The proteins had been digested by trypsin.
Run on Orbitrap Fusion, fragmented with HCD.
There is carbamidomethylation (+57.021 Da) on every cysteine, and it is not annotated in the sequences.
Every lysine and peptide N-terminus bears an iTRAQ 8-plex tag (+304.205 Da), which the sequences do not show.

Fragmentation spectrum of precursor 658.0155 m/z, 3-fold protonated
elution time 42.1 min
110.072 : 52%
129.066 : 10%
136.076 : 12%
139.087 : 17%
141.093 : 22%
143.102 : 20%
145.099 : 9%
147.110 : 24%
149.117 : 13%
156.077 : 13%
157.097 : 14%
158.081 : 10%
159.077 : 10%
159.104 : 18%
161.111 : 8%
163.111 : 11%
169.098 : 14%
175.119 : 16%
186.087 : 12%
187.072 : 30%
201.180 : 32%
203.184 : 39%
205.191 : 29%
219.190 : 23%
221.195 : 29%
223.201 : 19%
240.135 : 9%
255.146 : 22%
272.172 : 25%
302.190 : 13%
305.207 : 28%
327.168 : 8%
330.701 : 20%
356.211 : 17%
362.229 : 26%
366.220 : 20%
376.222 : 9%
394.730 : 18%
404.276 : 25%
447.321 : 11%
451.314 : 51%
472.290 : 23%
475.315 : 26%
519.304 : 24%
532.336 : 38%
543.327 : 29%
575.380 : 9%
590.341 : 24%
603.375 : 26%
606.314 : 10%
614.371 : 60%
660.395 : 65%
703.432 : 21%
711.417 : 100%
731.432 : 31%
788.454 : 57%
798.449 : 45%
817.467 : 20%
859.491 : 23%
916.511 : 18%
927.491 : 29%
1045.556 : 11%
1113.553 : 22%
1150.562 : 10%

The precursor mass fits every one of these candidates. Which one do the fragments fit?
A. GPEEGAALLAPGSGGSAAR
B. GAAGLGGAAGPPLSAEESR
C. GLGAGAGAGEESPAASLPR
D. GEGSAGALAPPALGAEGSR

C, that is, GLGAGAGAGEESPAASLPR. The b and y ion matches total 2 for A, 6 for B, 20 for C and 2 for D.

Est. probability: 99%
Peak labels: 129.066 (int GA) | 159.077 (int AS) | 169.098 (int PA) | 175.119 (y1) | 186.087 (int GAG) | 187.072 (int GE) | 240.135 (int PAA) | 255.146 (y2-17) | 272.172 (y2) | 327.168 (int SPAA) | 356.211 (y7(2+)) | 362.229 (b1) | 447.321 (a2) | 472.290 (y4) | 475.315 (b2) | 532.336 (b3) | 543.327 (y5) | 575.380 (a4) | 603.375 (b4) | 614.371 (y6) | 660.395 (b5) | 711.417 (y7) | 731.432 (b6) | 788.454 (b7) | 798.449 (y8) | 859.491 (b8) | 916.511 (b9) | 927.491 (y9) | 1045.556 (b10) | 1113.553 (y11)